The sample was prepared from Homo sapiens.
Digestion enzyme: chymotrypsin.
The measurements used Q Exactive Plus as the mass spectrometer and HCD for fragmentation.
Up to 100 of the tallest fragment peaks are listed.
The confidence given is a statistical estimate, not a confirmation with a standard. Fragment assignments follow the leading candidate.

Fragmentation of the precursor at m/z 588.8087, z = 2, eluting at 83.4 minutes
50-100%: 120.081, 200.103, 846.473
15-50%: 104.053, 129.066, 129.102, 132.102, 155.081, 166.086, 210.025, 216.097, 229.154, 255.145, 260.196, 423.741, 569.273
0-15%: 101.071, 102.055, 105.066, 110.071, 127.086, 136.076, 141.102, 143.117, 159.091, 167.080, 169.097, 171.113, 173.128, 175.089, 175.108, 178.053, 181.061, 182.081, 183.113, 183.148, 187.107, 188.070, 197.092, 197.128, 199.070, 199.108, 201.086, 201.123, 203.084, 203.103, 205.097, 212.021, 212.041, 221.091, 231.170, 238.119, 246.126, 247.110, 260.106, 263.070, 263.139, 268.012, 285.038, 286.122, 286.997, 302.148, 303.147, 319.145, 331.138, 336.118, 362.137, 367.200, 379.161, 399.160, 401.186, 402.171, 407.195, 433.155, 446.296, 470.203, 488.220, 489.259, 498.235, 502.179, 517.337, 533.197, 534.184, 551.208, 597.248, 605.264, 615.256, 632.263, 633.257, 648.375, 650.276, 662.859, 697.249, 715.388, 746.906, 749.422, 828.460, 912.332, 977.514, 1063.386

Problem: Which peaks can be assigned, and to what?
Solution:
| m/z | ion |
|---|---|
| 132.102 | y1 +L |
| 260.196 | y2 +K |
| 446.296 | y4 +SV |
| 517.337 | y5 +A |
| 648.375 | y6 +M |
| 749.422 | y7 +T |
| 846.473 | y8 +P |
| 423.741 | y8 2+ |
| 977.514 | y9 +M |
| 489.259 | y9 2+ |
| 129.066 | b2 +AG |
| 200.103 | b3 +A |
| 828.460 | y8-H2O |
| 101.071 | a2 |
| 260.106 | internal GAM |
| 401.186 | internal AMPT |
| 488.220 | internal PTMAS |
| 104.053 | immonium M |

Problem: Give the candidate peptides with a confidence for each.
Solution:
1. AGAMPTMASVKL [very high]

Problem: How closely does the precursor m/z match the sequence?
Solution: The theoretical m/z is 588.8094, which gives an error of -1.2 ppm.

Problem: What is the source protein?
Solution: Protein C-mannosyl-transferase DPY19L1 (DPY19L1, Q2PZI1), residues 553 to 564.

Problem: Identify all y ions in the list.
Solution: y1, y2, y4, y5, y6, y7, y8 and y9.